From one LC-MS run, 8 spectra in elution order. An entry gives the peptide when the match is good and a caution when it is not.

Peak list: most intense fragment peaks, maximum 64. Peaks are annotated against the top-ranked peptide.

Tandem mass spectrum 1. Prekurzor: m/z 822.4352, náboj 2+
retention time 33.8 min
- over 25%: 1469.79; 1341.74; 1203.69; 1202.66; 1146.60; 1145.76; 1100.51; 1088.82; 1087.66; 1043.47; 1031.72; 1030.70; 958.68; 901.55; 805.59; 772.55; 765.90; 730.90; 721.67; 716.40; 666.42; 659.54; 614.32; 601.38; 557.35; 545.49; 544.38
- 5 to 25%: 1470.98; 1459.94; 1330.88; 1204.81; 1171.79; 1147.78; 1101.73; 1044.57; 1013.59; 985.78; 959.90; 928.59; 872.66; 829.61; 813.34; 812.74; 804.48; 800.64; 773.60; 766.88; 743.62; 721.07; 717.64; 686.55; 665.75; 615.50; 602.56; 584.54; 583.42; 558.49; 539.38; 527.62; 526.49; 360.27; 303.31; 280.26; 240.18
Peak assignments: [(544.38, "y4"), (1030.70, "y8"), (1145.76, "y9"), (1100.51, "b9"), (765.90, "y12++"), (659.54, "y5"), (614.32, "b5"), (901.55, "y7"), (1146.60, "y9 M+1"), (772.55, "y6"), (545.49, "y4 M+1"), (1031.72, "y8 M+1"), (1469.79, "b12"), (1341.74, "b11"), (813.34, "prec-H2O++"), (1330.88, "y10"), (303.31, "y2"), (773.60, "y6 M+1"), (1470.98, "b12 M+1"), (1013.59, "y8-NH3"), (615.50, "b5 M+1")]
Top hit: IAEK(+57.02)DEEIDQLKR
Match probability: 20%
Other possibilities: IAEKDE(+57.02)EIDQLKR (15%); IAEKD(+57.02)EEIDQLKR (15%); IAEKDEEIDQLK(+57.02)R (10%)

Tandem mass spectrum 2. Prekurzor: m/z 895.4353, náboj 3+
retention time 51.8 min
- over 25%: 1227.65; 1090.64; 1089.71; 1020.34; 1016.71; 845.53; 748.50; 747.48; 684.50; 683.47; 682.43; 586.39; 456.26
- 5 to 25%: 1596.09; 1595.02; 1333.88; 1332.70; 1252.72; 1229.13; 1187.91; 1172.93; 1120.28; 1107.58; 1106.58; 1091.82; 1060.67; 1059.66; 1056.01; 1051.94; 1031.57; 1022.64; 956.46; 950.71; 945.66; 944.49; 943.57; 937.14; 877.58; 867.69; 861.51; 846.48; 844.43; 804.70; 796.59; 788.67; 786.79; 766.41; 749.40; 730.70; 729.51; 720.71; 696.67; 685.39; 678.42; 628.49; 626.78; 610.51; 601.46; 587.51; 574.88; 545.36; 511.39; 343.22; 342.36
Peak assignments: [(1089.71, "y9 or b11"), (747.48, "y6 or b8"), (1227.65, "y22++"), (1020.34, "y17++"), (1252.72, "y10"), (1120.28, "y19++"), (861.51, "y7"), (729.51, "y6-H2O or b8-H2O"), (628.49, "b7-H2O"), (545.36, "b11++ or y9++")]
Top hit: TEGGTTVTVKDDQ(+0.98)VYPMNPPKYDK
Match probability: 65%
Other possibilities: TEGGTTVTVKDDQVYPMNPPKYDK with an M+1 precursor (10%)

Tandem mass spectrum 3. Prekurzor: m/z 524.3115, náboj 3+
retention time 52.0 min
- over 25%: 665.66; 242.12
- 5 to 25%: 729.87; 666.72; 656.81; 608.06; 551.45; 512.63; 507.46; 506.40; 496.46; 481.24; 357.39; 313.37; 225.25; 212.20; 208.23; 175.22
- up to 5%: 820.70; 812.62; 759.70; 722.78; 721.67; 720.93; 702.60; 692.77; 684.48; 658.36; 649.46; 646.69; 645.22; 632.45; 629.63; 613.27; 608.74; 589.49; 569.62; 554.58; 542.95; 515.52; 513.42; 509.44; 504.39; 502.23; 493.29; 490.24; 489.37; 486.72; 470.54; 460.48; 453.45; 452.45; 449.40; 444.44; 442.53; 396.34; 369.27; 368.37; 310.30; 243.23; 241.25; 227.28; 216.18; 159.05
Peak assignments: [(665.66, "y11++"), (242.12, "b2"), (357.39, "b3"), (551.45, "y9++"), (225.25, "b2-NH3"), (729.87, "y12++"), (608.06, "y10++"), (684.48, "b6")]
Top hit: LQDLVDKLQSK(+57.02)VK
Match probability: 45%
Other possibilities: LQDLVDK(+57.02)LQSKVK (20%)

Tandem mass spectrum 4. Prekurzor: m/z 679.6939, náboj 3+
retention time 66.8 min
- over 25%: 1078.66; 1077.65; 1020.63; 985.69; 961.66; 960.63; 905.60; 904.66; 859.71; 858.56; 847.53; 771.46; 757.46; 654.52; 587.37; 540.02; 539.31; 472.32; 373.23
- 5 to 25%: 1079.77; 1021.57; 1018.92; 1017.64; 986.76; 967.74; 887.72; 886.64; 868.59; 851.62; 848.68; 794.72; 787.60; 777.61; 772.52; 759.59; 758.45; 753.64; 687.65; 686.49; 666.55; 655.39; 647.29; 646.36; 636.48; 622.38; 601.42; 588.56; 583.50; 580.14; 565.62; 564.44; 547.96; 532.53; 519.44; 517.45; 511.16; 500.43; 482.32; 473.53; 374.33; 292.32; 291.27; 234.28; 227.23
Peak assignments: [(960.63, "b9"), (539.31, "y9++"), (373.23, "b3-H2O"), (1077.65, "y9"), (961.66, "b9 M+1"), (847.53, "b8"), (1078.66, "y9 M+1"), (374.33, "b3-H2O M+1"), (666.55, "y5"), (686.49, "b13++"), (601.42, "b5-NH3"), (848.68, "b8 M+1"), (851.62, "y7"), (519.44, "y4"), (777.61, "y6-NH3"), (234.28, "y2")]
Top hit: YKVLNASAIPEGQFID(+57.02)SK
Match probability: 25%
Other possibilities: YKVLNASAIPEGQFIDSK(+57.02) (15%)

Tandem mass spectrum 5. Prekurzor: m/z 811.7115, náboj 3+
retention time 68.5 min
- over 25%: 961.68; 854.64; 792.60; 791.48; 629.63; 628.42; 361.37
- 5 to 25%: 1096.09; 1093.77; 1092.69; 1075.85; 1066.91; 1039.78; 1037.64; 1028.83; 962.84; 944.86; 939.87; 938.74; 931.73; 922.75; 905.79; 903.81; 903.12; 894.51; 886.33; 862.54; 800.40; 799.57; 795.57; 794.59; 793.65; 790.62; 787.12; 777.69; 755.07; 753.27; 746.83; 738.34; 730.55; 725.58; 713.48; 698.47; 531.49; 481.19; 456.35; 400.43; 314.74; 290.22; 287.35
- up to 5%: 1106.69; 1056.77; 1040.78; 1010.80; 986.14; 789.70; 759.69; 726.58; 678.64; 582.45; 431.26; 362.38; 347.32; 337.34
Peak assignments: [(628.42, "y6"), (791.48, "y7"), (792.60, "y7 M+1"), (961.68, "b8"), (361.37, "y3"), (938.74, "y8"), (290.22, "y2"), (1092.69, "b9"), (894.51, "b16-H2O++"), (962.84, "b8 M+1"), (939.87, "y8 M+1"), (1093.77, "b9 M+1"), (400.43, "b3"), (1039.78, "y9"), (862.54, "b7"), (730.55, "b6-H2O"), (456.35, "y4-H2O"), (903.81, "b16++"), (287.35, "b2"), (531.49, "y5"), (1040.78, "y9 M+1"), (362.38, "y3 M+1")]
Top hit: (+43.01)-KDLYANNVMSGGTTM(+15.99)YPGIADR
Match probability: 35%
Other possibilities: K(+43.01)DLYANNVMSGGTTM(+15.99)YPGIADR (35%)

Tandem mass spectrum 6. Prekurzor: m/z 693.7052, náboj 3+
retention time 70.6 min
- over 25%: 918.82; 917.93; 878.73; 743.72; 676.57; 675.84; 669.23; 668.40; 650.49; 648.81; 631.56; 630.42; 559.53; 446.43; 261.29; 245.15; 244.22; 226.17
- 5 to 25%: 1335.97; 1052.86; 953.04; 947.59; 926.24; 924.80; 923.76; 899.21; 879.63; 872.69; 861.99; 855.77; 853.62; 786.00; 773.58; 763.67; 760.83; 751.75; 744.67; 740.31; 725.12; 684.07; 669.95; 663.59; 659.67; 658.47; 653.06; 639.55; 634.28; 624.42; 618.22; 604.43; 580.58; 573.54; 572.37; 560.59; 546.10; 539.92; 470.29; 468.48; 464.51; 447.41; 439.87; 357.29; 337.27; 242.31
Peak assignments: [(650.49, "b5"), (631.56, "y6"), (668.40, "b11++"), (261.29, "y3"), (878.73, "b7"), (744.67, "y7"), (861.99, "y15++"), (725.12, "b12++"), (604.43, "b10++"), (760.83, "b13++"), (763.67, "b6"), (539.92, "b9++"), (926.24, "y16++"), (879.63, "b7 M+1"), (447.41, "y4"), (357.29, "b3"), (751.75, "b13-H2O++"), (439.87, "b7++ or y12+++"), (872.69, "y8")]
Top hit: DLQHRLDEAEQLALK(+58.01)GGK
Match probability: 35%
Other possibilities: DLQHRLDEAEQIALK(+58.01)GGK (35%)

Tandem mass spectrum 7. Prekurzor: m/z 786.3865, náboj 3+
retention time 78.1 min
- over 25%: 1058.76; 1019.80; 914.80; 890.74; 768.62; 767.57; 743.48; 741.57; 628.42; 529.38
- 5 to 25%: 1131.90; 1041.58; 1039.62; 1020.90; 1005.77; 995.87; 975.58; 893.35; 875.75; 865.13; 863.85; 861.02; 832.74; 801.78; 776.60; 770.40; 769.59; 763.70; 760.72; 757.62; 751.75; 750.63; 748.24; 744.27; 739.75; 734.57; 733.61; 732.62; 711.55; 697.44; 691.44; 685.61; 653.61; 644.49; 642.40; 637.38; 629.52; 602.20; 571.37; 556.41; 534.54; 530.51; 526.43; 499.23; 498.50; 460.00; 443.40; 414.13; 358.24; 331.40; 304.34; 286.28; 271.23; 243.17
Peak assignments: [(529.38, "y5"), (890.74, "y8"), (1019.80, "y9"), (743.48, "y7"), (628.42, "y6"), (1020.90, "y9 M+1"), (530.51, "y5 M+1"), (832.74, "b7"), (763.70, "y13++"), (995.87, "b8"), (629.52, "y6 M+1"), (734.57, "b12++"), (733.61, "b6"), (498.50, "b8++")]
Top hit: KTQPYDVYDQ(+0.98)VEFDVPIGSR
Match probability: 40%
Other possibilities: KTQPYDVYDQVEFDVPIGSR with an M+1 precursor (40%)

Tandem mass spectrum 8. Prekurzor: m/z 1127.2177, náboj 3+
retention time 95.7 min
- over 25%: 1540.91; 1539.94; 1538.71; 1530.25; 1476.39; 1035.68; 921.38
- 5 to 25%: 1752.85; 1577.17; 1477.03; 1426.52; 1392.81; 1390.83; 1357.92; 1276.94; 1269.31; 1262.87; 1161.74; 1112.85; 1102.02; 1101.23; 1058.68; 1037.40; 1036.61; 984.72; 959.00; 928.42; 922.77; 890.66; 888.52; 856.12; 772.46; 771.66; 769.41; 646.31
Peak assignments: [(1538.71, "b14 or b27++"), (921.38, "y15++"), (1035.68, "y8"), (1476.39, "y25++"), (1036.61, "y8 M+1"), (1269.31, "y21++"), (984.72, "y25+++"), (771.66, "y6"), (1392.81, "y11"), (1276.94, "b12"), (1577.17, "y27++")]
Top hit: ILSDPSDDTKGFFDPNTHEN(+0.98)LTYLQLLER
Match probability: 30%
Other possibilities: ILSDPSDDTKGFFDPN(+0.98)THENLTYLQLLER (25%); ILSDPSDDTKGFFDPNTHENLTYLQ(+0.98)LLER (25%)

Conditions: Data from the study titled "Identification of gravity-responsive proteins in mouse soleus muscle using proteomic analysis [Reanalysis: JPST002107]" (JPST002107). Organism: Mus musculus. Protease used: trypsin. Precursors were fragmented using CID; instrument: LTQ Orbitrap Elite. The fragment scans are low resolution (about ±0.5 m/z).